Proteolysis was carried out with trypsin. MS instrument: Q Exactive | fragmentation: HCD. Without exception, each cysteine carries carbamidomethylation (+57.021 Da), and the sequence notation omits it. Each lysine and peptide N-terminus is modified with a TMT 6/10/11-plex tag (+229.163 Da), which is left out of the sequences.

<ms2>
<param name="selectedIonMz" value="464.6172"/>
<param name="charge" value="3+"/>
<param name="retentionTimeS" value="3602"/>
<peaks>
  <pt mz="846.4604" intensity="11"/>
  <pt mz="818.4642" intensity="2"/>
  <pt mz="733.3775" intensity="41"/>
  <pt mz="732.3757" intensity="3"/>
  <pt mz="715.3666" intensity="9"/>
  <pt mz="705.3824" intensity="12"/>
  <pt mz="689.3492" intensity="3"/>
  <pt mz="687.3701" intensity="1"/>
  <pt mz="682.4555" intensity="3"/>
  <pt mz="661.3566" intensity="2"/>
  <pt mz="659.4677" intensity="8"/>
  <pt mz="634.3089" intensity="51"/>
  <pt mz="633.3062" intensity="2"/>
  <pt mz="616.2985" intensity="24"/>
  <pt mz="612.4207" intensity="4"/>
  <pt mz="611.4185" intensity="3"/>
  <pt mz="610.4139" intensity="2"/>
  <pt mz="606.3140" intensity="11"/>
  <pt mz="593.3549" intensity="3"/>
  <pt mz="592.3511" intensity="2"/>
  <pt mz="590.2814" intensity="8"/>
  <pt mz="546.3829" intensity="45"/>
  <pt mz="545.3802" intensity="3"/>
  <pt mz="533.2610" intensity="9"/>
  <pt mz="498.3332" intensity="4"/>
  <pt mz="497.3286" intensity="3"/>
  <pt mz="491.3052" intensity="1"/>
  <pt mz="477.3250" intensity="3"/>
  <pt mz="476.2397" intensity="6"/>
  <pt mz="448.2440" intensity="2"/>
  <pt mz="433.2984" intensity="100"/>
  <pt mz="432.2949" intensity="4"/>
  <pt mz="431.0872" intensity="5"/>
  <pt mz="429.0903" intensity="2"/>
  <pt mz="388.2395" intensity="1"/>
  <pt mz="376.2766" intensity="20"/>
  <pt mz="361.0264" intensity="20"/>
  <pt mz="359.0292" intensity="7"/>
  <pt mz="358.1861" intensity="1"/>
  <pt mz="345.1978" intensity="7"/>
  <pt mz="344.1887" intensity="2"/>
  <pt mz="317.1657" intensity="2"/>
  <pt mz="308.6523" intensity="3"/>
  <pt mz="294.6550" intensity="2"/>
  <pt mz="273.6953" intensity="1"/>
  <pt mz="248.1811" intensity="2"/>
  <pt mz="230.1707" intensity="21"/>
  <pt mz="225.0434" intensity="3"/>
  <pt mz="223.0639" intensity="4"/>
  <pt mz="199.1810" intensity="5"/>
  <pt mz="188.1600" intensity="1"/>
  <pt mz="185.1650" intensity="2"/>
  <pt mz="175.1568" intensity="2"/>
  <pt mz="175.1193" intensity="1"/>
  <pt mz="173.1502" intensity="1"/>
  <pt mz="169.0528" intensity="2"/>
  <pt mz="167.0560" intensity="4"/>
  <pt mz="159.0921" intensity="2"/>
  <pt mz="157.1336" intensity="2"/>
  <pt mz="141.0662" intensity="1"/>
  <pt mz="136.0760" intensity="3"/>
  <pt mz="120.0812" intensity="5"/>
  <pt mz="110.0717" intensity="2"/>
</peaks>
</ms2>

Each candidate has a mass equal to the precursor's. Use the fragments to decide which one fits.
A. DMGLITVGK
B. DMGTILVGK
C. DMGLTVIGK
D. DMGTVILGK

Choose D, DMGTVILGK. Match counts for b and y ions: 5 for A, 6 for B, 8 for C and 11 for D.

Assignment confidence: 99%
Labelled peaks: y2 433.2984 | b4 634.3089 | y3 546.3829 | b5 733.3775 | b4-H2O 616.2985 | cleaved tag 230.1707 | y1 376.2766 | a5 705.3824 | a4 606.3140 | b6 846.4604 | b3 533.2610 | b5-H2O 715.3666 | y4 659.4677 | b1 345.1978 | b2 476.2397 | a2 448.2440 | a6 818.4642 | y3++ 273.6953